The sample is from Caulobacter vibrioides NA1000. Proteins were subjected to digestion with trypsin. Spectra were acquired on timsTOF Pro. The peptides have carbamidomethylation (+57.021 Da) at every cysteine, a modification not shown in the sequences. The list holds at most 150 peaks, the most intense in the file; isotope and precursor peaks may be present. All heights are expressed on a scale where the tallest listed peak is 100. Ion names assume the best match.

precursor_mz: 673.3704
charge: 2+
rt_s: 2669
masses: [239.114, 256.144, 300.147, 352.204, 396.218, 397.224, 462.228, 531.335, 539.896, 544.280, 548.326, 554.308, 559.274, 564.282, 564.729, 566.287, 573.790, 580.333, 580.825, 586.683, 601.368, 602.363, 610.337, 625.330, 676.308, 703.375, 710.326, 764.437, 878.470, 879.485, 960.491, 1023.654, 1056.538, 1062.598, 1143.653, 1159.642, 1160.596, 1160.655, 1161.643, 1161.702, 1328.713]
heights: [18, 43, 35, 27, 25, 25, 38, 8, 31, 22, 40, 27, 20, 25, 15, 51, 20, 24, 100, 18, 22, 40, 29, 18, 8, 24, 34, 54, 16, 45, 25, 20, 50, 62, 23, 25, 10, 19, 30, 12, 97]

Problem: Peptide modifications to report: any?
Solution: No modifications to list.

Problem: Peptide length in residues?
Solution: 11 residues.

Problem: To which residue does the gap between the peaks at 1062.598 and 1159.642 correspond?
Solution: Gap 97.044: proline (P), residue mass 97.053.

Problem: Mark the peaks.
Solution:
- y5, 601.37
- y6, 764.44
- y7, 878.47
- y9, 1062.60
- y10, 1159.64
- y10 2+, 580.33
- b3, 397.22
- a2, 256.14
- y10 isotope, 1160.66

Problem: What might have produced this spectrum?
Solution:
* WPLANYLELAR (prob. 99%)

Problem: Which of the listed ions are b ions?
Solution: b3.

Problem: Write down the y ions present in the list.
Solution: y5, y6, y7, y9 and y10.